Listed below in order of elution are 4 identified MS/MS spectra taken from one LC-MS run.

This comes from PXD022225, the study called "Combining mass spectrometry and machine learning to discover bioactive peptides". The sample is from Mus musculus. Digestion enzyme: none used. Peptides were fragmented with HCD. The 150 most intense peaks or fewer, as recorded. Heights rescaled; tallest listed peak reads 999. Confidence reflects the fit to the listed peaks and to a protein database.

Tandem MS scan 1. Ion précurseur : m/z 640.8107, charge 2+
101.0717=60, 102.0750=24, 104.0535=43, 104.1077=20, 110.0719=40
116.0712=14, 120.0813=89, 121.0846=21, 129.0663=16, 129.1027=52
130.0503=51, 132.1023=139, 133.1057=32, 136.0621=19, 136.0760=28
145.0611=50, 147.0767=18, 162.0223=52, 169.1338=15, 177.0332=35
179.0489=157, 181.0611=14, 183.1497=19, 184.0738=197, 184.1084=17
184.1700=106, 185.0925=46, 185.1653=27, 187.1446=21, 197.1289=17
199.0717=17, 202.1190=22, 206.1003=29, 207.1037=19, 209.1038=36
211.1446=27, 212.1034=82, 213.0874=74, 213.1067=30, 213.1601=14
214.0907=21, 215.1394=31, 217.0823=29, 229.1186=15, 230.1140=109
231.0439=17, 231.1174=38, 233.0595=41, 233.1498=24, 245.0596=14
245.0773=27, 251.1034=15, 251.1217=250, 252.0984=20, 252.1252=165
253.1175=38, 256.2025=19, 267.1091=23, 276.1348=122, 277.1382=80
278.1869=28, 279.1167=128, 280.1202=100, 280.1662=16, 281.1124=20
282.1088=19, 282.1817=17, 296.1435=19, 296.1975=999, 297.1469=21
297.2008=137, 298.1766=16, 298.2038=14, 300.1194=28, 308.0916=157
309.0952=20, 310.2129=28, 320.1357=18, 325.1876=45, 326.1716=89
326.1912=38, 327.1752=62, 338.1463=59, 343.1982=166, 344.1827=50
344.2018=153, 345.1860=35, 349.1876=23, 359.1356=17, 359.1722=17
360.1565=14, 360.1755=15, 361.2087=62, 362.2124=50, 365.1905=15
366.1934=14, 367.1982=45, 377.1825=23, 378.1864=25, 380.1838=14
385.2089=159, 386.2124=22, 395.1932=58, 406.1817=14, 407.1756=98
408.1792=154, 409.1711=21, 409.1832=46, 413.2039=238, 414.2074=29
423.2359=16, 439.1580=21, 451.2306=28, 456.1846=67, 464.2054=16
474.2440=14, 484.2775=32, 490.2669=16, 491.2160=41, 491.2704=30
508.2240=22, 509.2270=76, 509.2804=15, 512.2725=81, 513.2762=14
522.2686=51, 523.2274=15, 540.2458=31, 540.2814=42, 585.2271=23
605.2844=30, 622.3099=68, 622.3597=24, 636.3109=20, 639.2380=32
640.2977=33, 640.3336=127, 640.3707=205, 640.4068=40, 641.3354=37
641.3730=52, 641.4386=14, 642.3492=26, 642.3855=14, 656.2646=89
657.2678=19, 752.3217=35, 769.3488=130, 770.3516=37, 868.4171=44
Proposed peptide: (-17.03)-QSTLVIAEHAND
Probability correct: 0.90
Modifications: cyclisation to pyroglutamate on the N-terminus; Theoretical neutral mass: 1279.6044 Da; Error: +1.9 ppm; Matched intensity: 15%; Species: Mus musculus
Peaks accounted for:
ion	m/z
imm. Q	101.0717
imm. H	110.0719
b(2)-18	181.0611
b(2)	199.0717
b(3)-18	282.1088
b(3)	300.1194
a(4)	385.2089
a(4)+i	386.2124
b(4)-18	395.1932
b(4)	413.2039
b(4)+i	414.2074
y(4)-17	439.1580
y(4)	456.1846
a(5)	484.2775
b(5)	512.2725
b(5)+i	513.2762
y(5)	585.2271
y(6)	656.2646
y(6)+i	657.2678
y(7)-17	752.3217
y(7)	769.3488
y(7)+i	770.3516
y(8)	868.4171

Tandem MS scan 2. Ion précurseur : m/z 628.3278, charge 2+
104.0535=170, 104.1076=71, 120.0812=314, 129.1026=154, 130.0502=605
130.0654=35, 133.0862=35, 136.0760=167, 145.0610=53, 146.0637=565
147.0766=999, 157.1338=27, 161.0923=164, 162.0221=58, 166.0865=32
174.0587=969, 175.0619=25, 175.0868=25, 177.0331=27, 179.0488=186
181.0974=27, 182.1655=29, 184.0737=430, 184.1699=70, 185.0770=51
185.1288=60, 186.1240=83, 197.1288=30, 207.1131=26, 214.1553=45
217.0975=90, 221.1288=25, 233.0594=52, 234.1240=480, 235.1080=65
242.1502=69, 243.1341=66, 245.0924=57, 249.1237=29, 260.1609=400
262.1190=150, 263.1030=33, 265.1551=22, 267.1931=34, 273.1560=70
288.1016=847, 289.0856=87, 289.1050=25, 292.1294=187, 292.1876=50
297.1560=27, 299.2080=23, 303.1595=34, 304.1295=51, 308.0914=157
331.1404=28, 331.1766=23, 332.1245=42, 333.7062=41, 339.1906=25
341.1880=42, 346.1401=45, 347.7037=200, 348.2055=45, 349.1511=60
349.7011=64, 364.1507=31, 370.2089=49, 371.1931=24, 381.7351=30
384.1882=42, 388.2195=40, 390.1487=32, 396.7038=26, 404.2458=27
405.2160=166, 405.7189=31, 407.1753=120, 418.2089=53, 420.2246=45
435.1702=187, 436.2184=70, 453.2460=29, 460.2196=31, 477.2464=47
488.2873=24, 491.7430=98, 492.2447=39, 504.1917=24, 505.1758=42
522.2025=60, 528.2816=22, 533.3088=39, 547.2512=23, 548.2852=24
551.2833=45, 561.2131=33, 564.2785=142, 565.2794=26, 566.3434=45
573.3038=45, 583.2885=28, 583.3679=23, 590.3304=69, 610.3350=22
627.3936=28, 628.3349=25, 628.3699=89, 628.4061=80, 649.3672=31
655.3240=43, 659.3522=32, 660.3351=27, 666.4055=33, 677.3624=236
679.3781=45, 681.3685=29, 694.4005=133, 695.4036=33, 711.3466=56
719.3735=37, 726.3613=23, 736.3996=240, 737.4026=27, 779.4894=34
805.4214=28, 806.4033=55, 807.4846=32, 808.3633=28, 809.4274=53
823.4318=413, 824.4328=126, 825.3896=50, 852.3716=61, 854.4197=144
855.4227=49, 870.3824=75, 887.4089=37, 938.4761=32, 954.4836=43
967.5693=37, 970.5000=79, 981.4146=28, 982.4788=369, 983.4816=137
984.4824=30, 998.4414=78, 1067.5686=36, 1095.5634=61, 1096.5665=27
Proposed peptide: (+42.01)-MDPLRAQQLAA
Probability correct: 0.99
Modifications: acetylation on the N-terminus; Theoretical neutral mass: 1254.6391 Da; Error: +1.6 ppm; Matched intensity: 23%; Species: Mus musculus
Peaks accounted for:
ion	m/z
imm. M	104.0535
a(1)	146.0637
y(2)	161.0923
b(1)	174.0587
b(1)+i	175.0619
b(2)	289.0856
QQL internal	370.2089
b(8)(2+)	491.7430
b(8)(2+)+i	492.2447
b(9)(2+)	548.2852
PLRAQ internal	566.3434
b(5)	655.3240
PLRAQQ internal	694.4005
PLRAQQ internal+i	695.4036
b(6)	726.3613
b(7)	854.4197
b(7)+i	855.4227
a(8)	954.4836
y(9)	967.5693
b(8)	982.4788
b(8)+i	983.4816
b(8)+2i	984.4824
a(9)	1067.5686
b(9)	1095.5634
b(9)+i	1096.5665

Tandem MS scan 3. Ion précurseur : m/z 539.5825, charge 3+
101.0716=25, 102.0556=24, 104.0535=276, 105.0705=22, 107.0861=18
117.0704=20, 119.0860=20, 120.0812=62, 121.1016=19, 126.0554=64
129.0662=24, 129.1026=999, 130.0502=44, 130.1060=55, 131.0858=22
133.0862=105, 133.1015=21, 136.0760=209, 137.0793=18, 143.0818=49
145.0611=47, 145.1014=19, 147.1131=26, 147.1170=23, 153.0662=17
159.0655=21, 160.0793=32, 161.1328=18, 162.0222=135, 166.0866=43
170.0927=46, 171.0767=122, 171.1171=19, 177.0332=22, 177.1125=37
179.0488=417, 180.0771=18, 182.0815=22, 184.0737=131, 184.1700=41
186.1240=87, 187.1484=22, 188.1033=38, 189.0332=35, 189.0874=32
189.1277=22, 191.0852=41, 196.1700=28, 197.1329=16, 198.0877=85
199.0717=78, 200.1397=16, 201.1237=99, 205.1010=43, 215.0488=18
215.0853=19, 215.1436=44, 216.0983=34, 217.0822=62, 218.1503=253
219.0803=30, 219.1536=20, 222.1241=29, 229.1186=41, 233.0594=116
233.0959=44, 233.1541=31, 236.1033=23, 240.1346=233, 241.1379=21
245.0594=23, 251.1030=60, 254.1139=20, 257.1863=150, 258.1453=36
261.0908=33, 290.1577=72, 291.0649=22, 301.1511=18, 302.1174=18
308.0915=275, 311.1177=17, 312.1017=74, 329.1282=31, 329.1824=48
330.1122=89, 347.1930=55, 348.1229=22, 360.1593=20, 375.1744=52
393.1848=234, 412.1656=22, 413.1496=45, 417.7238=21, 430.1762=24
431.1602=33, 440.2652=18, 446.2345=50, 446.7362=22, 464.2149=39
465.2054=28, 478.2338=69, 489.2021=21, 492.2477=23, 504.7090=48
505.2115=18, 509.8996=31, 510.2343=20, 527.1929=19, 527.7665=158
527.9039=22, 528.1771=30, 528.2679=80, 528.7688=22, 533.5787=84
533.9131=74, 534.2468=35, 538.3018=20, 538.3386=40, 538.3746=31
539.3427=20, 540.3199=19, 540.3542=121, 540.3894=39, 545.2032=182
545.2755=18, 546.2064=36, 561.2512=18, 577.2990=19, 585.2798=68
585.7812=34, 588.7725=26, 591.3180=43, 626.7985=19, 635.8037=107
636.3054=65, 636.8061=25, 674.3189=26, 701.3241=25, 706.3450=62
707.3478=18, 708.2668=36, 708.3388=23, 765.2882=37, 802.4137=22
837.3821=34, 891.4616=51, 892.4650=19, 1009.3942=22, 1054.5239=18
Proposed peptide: QSMTDYGKDLMEKA
Probability correct: 0.99
Modifications: none; Theoretical neutral mass: 1615.7222 Da; Error: +2.1 ppm; Matched intensity: 36%; Species: Mus musculus
Peaks accounted for:
ion	m/z
a(1)	101.0716
imm. E	102.0556
imm. M	104.0535
imm. Y	136.0760
imm. Y+i	137.0793
a(2)	188.1033
b(2)-18	198.0877
b(2)-17	199.0717
y(2)-18	200.1397
y(2)-17	201.1237
b(2)	216.0983
y(2)	218.1503
y(2)+i	219.1536
GKD internal	301.1511
b(3)-18	329.1282
y(3)-18	329.1824
b(3)-17	330.1122
y(3)	347.1930
MTD internal	348.1229
DLM internal	360.1593
y(7)(2+)	417.7238
b(4)-18	430.1762
b(4)-17	431.1602
y(8)(2+)	446.2345
y(8)(2+)+i	446.7362
DYGK internal	464.2149
y(4)	478.2338
DLME internal	489.2021
b(9)-18(2+)	504.7090
b(9)-18(2+)+i	505.2115
y(9)(2+)	527.7665
y(9)(2+)+i	528.2679
y(9)(2+)+2i	528.7688
precursor-18(3+)	533.5787
precursor-18(3+)+i	533.9131
precursor-18(3+)+2i	534.2468
b(5)-18	545.2032
b(5)-18+i	546.2064
b(10)-18(2+)	561.2512
y(10)(2+)	585.2798
y(10)(2+)+i	585.7812
y(5)	591.3180
y(11)-18(2+)	626.7985
y(11)(2+)	635.8037
y(11)(2+)+i	636.3054
y(11)(2+)+2i	636.8061
y(12)(2+)	701.3241
y(6)	706.3450
y(6)+i	707.3478
b(6)-18	708.2668
b(7)-18	765.2882
y(8)	891.4616
y(8)+i	892.4650
b(9)-17	1009.3942
y(9)	1054.5239

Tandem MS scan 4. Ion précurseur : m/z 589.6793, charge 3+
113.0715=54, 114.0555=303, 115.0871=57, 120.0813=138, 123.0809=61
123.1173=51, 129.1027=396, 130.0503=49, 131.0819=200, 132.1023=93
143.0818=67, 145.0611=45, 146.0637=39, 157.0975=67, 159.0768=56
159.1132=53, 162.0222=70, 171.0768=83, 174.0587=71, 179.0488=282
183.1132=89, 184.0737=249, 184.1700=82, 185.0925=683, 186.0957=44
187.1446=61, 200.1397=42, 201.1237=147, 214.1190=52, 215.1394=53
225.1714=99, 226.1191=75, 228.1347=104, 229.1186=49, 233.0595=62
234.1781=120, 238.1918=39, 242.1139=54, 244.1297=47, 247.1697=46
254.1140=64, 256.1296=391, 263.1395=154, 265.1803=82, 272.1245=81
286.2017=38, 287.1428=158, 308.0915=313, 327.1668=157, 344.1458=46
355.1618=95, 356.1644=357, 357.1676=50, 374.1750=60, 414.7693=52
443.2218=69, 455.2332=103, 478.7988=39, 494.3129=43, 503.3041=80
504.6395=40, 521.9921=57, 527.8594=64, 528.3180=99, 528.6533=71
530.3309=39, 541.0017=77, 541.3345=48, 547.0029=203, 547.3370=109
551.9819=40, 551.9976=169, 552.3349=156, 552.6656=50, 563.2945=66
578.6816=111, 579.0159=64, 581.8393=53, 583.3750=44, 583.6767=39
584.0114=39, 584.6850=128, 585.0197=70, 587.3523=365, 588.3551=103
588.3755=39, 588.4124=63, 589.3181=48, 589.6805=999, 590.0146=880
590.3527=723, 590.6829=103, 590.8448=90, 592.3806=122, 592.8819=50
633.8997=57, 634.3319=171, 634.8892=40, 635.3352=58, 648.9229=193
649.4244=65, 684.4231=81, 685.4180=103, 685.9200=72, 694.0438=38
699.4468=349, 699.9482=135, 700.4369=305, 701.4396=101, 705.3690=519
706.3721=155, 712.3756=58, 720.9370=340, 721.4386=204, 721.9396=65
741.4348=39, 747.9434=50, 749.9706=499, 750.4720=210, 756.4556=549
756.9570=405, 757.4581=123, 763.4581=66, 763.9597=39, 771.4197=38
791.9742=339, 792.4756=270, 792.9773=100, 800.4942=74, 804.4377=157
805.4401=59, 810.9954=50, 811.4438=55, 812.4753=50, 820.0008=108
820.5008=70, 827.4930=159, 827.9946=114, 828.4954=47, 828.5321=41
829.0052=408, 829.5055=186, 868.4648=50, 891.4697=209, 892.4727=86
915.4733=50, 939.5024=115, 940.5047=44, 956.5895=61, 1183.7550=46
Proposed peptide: (+42.01)-AAAAASRAVGAKLGLREI
Probability correct: 0.99
Modifications: acetylation on the N-terminus; Theoretical neutral mass: 1766.0163 Da; Error: -0.1 ppm; Matched intensity: 48%; Species: Mus musculus
Peaks accounted for:
ion	m/z
b(1)	114.0555
y(1)	132.1023
a(2)	157.0975
b(2)	185.0925
b(2)+i	186.0957
AAA internal	214.1190
a(3)	228.1347
b(3)	256.1296
b(4)	327.1668
y(7)(2+)	414.7693
y(9)(2+)	478.7988
y(15)(3+)	504.6395
y(16)(3+)	528.3180
y(16)(3+)+i	528.6533
y(4)	530.3309
y(17)(3+)	551.9976
y(17)(3+)+i	552.3349
y(17)(3+)+2i	552.6656
b(13)-18(2+)	581.8393
precursor-18(3+)	583.6767
precursor-18(3+)+i	584.0114
y(5)	587.3523
y(5)+i	588.3551
precursor(3+)	589.6805
precursor(3+)+i	590.0146
precursor(3+)+2i	590.3527
precursor(3+)+3i	590.6829
y(13)(2+)	685.4180
y(13)(2+)+i	685.9200
y(6)	700.4369
y(6)+i	701.4396
b(8)	712.3756
y(14)(2+)	720.9370
y(14)(2+)+i	721.4386
y(14)(2+)+2i	721.9396
y(15)-17(2+)	747.9434
y(15)(2+)	756.4556
y(15)(2+)+i	756.9570
y(15)(2+)+2i	757.4581
y(16)(2+)	791.9742
y(16)(2+)+i	792.4756
y(16)(2+)+2i	792.9773
b(9)	811.4438
y(17)(2+)	827.4930
y(17)(2+)+i	827.9946
y(17)(2+)+2i	828.4954
y(7)	828.5321
b(10)	868.4648
b(11)	939.5024
b(11)+i	940.5047
y(9)	956.5895